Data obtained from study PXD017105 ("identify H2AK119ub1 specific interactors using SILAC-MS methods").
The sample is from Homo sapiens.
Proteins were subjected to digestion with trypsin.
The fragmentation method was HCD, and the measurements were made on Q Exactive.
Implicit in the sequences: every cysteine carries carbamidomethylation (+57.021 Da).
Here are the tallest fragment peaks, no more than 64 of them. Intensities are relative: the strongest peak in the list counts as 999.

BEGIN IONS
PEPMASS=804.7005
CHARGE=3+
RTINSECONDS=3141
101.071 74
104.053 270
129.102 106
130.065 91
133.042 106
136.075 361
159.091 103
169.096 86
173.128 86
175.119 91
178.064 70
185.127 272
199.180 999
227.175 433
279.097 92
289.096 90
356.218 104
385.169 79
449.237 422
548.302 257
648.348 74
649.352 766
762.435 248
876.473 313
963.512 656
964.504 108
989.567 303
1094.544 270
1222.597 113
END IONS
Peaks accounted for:
185.127	y1
449.237	y3
548.302	y4
649.352	y5
762.435	y6
876.473	y7
963.512	y8
1094.544	y9
1222.597	y10
227.175	b2
356.218	b3
199.180	a2
289.096	internal CQ
101.071	Imm-Q
104.053	Imm-M
133.042	Imm-C(cam)
136.075	Imm-Y
Rank 1: LIEAEDNMNCQMSNITVTYR[Label:13C(6)15N(4)] [99%]
PTMs: a heavy SILAC label on R20
Monoisotopic mass: 2411.0795 Da
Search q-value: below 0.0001
Protein match: Small nuclear ribonucleoprotein Sm D3 (SNRPD3, P62318)
Position in protein: 32-51
Neutral mass: 2411.080 Da
Order not fixed by the main ion series: A4-C10, T18-Y19